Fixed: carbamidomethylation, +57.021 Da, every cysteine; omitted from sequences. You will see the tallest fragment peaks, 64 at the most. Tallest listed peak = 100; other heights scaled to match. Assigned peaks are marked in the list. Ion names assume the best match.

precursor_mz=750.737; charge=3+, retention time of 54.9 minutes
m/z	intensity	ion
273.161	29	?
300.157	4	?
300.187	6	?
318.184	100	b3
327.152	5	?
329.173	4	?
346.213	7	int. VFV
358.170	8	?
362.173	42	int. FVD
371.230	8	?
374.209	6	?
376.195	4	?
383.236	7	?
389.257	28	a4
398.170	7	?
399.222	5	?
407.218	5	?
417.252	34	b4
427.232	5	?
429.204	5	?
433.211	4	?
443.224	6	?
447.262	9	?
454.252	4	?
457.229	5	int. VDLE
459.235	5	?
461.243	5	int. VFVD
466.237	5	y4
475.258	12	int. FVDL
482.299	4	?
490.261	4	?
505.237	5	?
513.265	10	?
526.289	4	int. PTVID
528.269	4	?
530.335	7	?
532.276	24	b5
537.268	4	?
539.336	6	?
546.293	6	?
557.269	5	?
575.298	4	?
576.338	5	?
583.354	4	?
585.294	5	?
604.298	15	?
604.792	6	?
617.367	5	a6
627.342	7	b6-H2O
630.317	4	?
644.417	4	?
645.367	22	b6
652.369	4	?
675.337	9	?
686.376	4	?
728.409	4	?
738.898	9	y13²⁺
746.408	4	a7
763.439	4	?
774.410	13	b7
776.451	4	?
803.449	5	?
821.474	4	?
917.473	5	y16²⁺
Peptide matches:
  AVFVDLEPTVIDEVRTGAYR [90%]
PTMs: none
Formula: C101H160N26O32
Theoretical neutral mass: 2249.1692 Da
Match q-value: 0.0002
From protein: Tubulin alpha-2 chain (TUBA2, Q96460)
Residues: 65-84
Precursor neutral mass: 2249.189 Da

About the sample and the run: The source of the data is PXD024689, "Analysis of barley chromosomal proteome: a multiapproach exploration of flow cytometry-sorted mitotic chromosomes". Sampled organism(s): Hordeum vulgare. Sample conditions: strain: Morex. Protease for the digest: trypsin. Spectrometer: maXis.